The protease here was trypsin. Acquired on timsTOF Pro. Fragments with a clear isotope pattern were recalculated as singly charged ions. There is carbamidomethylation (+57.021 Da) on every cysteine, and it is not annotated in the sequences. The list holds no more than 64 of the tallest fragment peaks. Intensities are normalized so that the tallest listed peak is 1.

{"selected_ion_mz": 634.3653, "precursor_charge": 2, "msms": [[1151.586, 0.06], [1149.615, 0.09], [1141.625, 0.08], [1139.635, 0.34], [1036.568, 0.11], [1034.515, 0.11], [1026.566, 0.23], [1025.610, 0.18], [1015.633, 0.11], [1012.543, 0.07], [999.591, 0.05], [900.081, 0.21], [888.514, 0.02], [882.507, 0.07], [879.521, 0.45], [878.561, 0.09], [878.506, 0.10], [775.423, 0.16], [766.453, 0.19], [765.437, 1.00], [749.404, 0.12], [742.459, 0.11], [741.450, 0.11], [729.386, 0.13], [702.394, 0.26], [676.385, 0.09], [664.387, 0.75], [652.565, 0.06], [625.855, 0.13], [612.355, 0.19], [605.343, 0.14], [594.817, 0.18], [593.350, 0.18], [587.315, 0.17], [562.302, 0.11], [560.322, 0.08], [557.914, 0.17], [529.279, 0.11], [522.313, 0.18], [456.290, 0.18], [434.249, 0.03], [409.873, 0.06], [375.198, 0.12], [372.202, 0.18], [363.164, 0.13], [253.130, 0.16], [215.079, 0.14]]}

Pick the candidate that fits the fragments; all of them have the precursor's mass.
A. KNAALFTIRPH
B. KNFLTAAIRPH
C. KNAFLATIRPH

Candidate B. A count of matched b and y ions gives 3 for A, 7 for B and 3 for C.

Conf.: very strong
Ion assignments: 765.437 -> y(7) | 664.387 -> y(6) | 1139.635 -> y(10) | 593.350 -> y(5) | 372.202 -> b(3)-H2O | 522.313 -> y(4) | 587.315 -> b(5)-NH3 | 253.130 -> y(2) | 729.386 -> b(7)-NH3 | 625.855 -> parent-NH3(2+) | 878.506 -> y(8)